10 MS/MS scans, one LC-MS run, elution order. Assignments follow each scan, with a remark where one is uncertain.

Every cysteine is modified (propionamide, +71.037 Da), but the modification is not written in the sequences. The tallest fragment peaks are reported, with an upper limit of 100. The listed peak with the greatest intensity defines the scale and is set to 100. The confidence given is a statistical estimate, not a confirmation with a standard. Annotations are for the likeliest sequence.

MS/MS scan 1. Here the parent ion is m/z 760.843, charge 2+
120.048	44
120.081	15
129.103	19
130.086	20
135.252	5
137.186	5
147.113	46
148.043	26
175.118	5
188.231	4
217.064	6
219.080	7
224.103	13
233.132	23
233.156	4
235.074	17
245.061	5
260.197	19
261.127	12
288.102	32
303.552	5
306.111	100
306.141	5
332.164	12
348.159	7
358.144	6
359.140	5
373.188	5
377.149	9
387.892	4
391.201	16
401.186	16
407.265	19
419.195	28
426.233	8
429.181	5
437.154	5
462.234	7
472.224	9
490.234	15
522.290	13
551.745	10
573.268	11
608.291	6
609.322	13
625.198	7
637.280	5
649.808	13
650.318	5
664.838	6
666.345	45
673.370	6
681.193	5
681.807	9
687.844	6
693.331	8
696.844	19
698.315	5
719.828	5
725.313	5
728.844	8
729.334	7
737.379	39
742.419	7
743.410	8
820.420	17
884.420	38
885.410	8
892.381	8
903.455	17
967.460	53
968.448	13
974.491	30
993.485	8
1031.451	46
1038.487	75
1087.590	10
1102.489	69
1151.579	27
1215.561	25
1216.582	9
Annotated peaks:
147.113 y1+ +K
260.197 y2+ +I
407.265 y3+ +F
522.290 y4+ +D
609.322 y5+ +S
666.345 y6+ +G
737.379 y7+ +A
1031.451 y9+ +MM(diox)
1102.489 y10+ +A
551.745 y10++
1215.561 y11+ +I
608.291 y11++
681.807 y12++ +M(ox)
306.111 b3+ +ASM(ox)
419.195 b4+ +I
490.234 b5+ +A
129.103 y1-H2O+
130.086 y1-NH3+
649.808 y12-CH4SO++
288.102 b3-H2O+
401.186 b4-H2O+
426.233 b5-CH4SO+
472.224 b5-H2O+
391.201 a4+
462.234 a5+
728.844 p-CH4SO++
217.064 int. SM(ox)-H2O
233.132 int. M(ox)I-CO
235.074 int. SM(ox)
261.127 int. M(ox)I
332.164 int. M(ox)IA
348.159 int. SM(ox)I
437.154 int. AMM(diox)A
120.081 imm. F
Leading candidate: ASM(ox)IAMM(diox)AGSDFIK - 0.60 or ASM(ox)IAM(diox)MAGSDFIK - 0.30
The peaks do not settle the modification site.
Precursor neutral mass: 1519.671 Da

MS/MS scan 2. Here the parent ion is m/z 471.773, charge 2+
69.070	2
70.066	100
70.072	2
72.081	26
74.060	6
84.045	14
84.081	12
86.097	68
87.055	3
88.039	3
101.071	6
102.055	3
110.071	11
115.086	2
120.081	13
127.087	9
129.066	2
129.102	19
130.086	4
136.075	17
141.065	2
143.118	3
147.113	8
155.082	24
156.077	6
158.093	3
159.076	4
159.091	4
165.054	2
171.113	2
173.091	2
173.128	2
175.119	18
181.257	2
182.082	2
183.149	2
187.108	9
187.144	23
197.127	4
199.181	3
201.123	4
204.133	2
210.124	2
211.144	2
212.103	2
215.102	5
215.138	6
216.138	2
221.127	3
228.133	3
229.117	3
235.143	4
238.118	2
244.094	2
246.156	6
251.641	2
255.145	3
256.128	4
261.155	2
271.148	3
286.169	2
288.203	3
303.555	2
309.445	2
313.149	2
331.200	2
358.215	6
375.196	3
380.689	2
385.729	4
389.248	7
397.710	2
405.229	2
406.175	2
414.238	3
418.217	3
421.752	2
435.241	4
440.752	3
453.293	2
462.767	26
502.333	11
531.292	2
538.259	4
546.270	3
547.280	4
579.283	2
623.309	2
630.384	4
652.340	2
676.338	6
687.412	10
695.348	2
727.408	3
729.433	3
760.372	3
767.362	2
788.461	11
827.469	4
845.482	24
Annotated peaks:
175.119 y1+ +R
288.203 y2+ +L
389.248 y3+ +T
502.333 y4+ +L
630.384 y5+ +Q
687.412 y6+ +G
788.461 y7+ +T
845.482 y8+ +G
155.082 b2+ +PG
256.128 b3+ +T
313.149 b4+ +G
158.093 y1-NH3+
385.729 y7-H2O++
827.469 y8-H2O+
414.238 y8-H2O++
238.118 b3-H2O+
127.087 a2+
228.133 a3+
462.767 p-H2O++
141.065 int. GT-H2O
159.076 int. GT
187.144 int. LT-CO
197.127 int. LT-H2O
215.138 int. LT
70.066 imm. P
74.060 imm. T
84.045 imm. Q-NH3
86.097 imm. L/I
101.071 imm. Q
Leading candidate: PGTGQLTLR - 0.99
Formula: C40H71N13O13; Matched intensity: 59%; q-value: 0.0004; Precursor neutral mass: 941.531 Da; Stretches of unproven order: none

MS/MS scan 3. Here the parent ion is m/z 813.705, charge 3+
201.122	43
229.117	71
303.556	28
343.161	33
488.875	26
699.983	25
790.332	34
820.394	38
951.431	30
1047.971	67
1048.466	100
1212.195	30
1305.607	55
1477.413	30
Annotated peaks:
820.394 y7+
951.431 y8+ +M
1305.607 y11+ +PWA
1047.971 y18++
229.117 b2+ +VE
343.161 b3+ +N
201.122 a2+
1048.466 y18++ 13C
Leading candidate: VENPGTYQQDPWAMTDEEKAK at M+2 - 0.90
Formula: C105H157N27O38S; Matched intensity: 72%; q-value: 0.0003; Precursor neutral mass: 2438.093 Da (M+2 peak); Stretches of unproven order: V1-E2, P4-D10, P11-A13, T15-K21

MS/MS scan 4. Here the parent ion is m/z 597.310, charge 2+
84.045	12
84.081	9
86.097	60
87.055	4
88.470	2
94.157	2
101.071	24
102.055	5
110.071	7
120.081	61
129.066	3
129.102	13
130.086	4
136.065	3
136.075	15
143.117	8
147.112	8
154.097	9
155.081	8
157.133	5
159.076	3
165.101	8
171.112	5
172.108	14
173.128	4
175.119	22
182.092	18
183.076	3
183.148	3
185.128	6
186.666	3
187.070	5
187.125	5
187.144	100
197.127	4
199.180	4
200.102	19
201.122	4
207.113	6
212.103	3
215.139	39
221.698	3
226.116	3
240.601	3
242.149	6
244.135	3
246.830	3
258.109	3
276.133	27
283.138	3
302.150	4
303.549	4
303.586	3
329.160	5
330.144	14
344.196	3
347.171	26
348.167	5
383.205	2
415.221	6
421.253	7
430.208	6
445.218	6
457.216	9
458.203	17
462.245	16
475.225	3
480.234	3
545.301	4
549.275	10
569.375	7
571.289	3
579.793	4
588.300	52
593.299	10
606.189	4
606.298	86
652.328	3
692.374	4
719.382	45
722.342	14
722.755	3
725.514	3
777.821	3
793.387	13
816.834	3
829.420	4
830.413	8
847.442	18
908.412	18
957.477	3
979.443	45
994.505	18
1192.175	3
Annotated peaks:
175.119 y1+ +R
462.245 y3+ +PW(kyn)
549.275 y4+ +S
606.298 y5+ +G
719.382 y6+ +I
847.442 y7+ +Q
994.505 y8+ +F
200.102 b2+ +QA
347.171 b3+ +F
475.225 b4+ +Q
829.420 b8+
348.167 y2-NH3+
445.218 y3-NH3+
830.413 y7-NH3+
415.221 y7-H2O++
182.092 b2-H2O+
183.076 b2-NH3+
329.160 b3-H2O+
330.144 b3-NH3+
457.216 b4-H2O+
458.203 b4-NH3+
571.289 b5-NH3+
101.071 a1+
172.108 a2+
588.300 p-H2O++
143.117 int. IG-CO
171.112 int. IG
242.149 int. QI
276.133 int. FQ
84.045 imm. Q-NH3
86.097 imm. L/I
120.081 imm. F
Leading candidate: QAFQIGSPW(kyn)R - 0.90
Formula: C54H80N16O15; Matched intensity: 56%; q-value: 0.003; Precursor neutral mass: 1192.605 Da; Stretches of unproven order: Q1-A2

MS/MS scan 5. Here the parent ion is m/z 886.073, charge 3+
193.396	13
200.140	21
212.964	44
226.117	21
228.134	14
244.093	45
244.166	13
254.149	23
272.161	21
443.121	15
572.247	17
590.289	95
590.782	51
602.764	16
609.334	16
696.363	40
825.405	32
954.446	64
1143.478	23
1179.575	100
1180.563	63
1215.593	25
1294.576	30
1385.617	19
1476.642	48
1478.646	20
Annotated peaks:
609.334 y5+
696.363 y6+ +S
825.405 y7+ +E
954.446 y8+ +E
1179.575 y10+ +PQ
590.289 y10++
1294.576 y11+ +D
244.093 b2+ +DQ
1476.642 b13+
1143.478 b10-H2O+
572.247 b10-H2O++
226.117 int. PQ
Leading candidate: DQAEEKPFESVTDPQEESSFLSR at M+1 - 0.90
Formula: C113H171N29O45; Matched intensity: 60%; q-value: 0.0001; Precursor neutral mass: 2655.197 Da (M+1 peak); Stretches of unproven order: D1-Q2, A3-T12, P14-Q15, S19-R23

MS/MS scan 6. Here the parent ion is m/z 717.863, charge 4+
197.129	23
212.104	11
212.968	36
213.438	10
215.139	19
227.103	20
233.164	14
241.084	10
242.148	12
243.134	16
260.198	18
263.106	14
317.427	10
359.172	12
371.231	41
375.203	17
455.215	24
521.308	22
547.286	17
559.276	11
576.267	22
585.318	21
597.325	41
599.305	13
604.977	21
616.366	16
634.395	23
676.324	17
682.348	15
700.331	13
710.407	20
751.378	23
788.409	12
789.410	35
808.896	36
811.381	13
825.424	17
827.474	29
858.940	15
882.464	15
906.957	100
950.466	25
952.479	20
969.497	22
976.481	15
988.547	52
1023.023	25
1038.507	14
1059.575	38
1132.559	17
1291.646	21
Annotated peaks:
260.198 y2+ +IK
521.308 y4+ +NF
634.395 y5+ +I
1291.646 y12+
808.896 y15++ +TSH
906.957 y17++ +PV
604.977 y17+++
950.466 y18++ +S
371.231 b3+ +KIE
597.325 b5+ +PE
710.407 b6+ +L
825.424 b7+ +D
882.464 b8+ +G
969.497 b9+ +S
952.479 b9-NH3+
1038.507 b10-H2O+
197.129 int. PV
215.139 int. IE-CO
227.103 int. EP
243.134 int. IE
375.203 int. INF
455.215 int. PELD
Leading candidate: KIEPELDGSSPVTSHDSSTN(-nh3)GLINFIK - 0.35
Precursor neutral mass: 2867.423 Da

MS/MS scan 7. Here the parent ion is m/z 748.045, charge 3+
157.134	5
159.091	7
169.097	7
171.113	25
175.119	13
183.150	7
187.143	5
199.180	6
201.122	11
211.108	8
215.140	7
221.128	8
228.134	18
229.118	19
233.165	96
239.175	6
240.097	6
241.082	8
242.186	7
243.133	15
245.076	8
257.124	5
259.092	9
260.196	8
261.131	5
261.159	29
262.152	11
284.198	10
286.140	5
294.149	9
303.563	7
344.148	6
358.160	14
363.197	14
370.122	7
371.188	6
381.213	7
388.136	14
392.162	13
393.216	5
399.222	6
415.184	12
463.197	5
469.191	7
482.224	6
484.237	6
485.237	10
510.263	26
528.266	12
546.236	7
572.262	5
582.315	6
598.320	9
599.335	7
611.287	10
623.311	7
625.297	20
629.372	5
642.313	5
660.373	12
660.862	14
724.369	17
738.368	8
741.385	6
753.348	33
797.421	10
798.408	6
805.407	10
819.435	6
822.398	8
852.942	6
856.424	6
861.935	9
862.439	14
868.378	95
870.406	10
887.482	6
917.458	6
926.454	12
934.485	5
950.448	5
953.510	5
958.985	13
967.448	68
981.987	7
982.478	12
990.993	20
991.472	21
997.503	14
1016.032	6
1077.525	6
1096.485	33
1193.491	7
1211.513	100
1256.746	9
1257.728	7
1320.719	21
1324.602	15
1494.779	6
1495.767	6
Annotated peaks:
294.149 y2+ +M(ox)K
393.216 y3+ +V
997.503 y8+
1320.719 y11+ +PLL
660.862 y11++
1494.779 y12+ +C
797.421 y13++ +V
861.935 y14++ +E
926.454 y15++ +E
990.993 y16++ +E
261.159 b2+ +FL
805.407 y7-CH4SO+
852.942 y14-H2O++
917.458 y15-H2O++
958.985 y16-CH4SO++
981.987 y16-H2O++
982.478 y16-NH3++
233.165 a2+
358.160 int. EEV
370.122 int. EEE-H2O
388.136 int. EEE
862.439 y14++ 13C
Leading candidate: FLEEEVCPLLKPYESVM(ox)K at M+1 - 0.99
Formula: C102H161N21O31S2; Matched intensity: 26%; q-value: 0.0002; Precursor neutral mass: 2241.113 Da (M+1 peak); Stretches of unproven order: F1-L2, P8-L10, K11-S15, M17-K18

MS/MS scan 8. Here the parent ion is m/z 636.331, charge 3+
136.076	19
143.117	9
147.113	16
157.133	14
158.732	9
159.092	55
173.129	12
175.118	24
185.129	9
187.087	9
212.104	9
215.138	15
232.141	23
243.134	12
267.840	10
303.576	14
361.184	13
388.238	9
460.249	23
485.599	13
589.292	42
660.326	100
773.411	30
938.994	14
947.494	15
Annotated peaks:
175.118 y1+ +R
232.141 y2+ +G
361.184 y3+ +E
460.249 y4+ +V
589.292 y5+ +E
660.326 y6+ +A
773.411 y7+ +L
243.134 b2+ +LE
947.494 b8+
215.138 a2+
157.133 int. LA-CO
185.129 int. LA
159.092 imm. W
Leading candidate: LETQKFEAWLAEVEGR at M+1 - 0.99
Formula: C86H132N22O27; Matched intensity: 72%; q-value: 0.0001; Precursor neutral mass: 1905.971 Da (M+1 peak); Stretches of unproven order: L1-E2, T3-A8

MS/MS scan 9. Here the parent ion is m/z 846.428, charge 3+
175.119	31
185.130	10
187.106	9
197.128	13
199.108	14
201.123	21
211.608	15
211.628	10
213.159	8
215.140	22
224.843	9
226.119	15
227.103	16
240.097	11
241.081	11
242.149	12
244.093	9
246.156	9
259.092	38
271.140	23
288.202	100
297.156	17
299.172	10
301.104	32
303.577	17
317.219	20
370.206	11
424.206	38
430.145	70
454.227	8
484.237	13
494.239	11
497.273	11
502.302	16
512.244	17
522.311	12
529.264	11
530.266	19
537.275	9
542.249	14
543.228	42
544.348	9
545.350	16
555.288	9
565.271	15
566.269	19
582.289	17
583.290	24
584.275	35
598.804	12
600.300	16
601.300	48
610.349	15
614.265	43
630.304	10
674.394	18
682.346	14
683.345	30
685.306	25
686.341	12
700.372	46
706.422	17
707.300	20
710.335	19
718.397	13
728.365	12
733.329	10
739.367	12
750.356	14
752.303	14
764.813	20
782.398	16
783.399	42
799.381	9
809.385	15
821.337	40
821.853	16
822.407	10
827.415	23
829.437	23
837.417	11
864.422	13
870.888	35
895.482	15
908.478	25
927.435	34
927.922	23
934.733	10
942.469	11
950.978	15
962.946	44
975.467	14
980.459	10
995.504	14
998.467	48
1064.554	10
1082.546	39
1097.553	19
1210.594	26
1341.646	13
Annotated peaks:
175.119 y1+ +R
246.156 y2+ +A
522.311 y4+ +YL
706.422 y6+ +AI
908.478 y8+ +SD
995.504 y9+ +S
1082.546 y10+ +S
1210.594 y11+ +Q
1341.646 y12+ +M
227.103 b2+ +PE
542.249 b5+ +TVD
827.415 b8+ +SVV
1097.553 b11+ +VGN
1064.554 y10-H2O+
710.335 b7-H2O+
199.108 a2+
Leading candidate: PETVDSVVVGNVMQSSSDAIYLAR - 0.90
Formula: C108H177N29O39S; Matched intensity: 15%; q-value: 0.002; Precursor neutral mass: 2536.262 Da; Stretches of unproven order: P1-E2, T3-D5, S6-V8, V9-N11, S17-D18, A19-I20, Y21-L22

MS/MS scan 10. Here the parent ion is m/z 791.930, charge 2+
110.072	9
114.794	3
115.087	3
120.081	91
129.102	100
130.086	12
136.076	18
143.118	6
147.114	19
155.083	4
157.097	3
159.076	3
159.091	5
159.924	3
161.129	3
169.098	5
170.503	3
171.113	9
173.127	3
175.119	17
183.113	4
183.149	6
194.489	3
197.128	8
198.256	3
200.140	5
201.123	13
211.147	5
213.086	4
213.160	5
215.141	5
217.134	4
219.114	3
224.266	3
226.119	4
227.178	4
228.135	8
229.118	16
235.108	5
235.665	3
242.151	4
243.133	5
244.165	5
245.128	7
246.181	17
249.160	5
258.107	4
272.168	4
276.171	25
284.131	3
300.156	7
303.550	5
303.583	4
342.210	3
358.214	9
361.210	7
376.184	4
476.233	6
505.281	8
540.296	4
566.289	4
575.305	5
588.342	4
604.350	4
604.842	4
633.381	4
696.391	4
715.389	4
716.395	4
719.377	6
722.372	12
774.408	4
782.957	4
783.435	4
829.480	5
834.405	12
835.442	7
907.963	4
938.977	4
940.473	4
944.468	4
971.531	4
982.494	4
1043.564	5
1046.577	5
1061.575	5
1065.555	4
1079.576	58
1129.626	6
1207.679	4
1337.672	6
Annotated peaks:
147.114 y1+ +K
246.181 y2+ +V
361.210 y3+ +D
476.233 y4+ +D
575.305 y5+ +V
722.372 y6+ +F
835.442 y7+ +I
1079.576 y9+ +PF
540.296 y9++
1207.679 y10+ +K
604.350 y10++
229.118 b2+ +(fo)-SI
376.184 b3+ +F
1337.672 b11+
129.102 y1-H2O+
130.086 y1-NH3+
1061.575 y9-H2O+
201.123 a2+
358.214 int. PFI
505.281 int. PFIF
719.377 int. PFIFVD
120.081 imm. F
Leading candidate: (fo)-SIFKPFIFVDDVK - 0.75
Precursor neutral mass: 1581.845 Da

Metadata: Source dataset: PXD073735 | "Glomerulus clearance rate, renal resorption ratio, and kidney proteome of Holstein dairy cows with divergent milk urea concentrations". The biological source of the sample is Bos taurus. Recorded for this sample: strain: German Holstein; material: kidney cortex and medulla; medium: total mixed ration, 15% crude protein. Enzymatic digestion was performed using trypsin. The mass spectrometer used for acquisition was Q Exactive HF.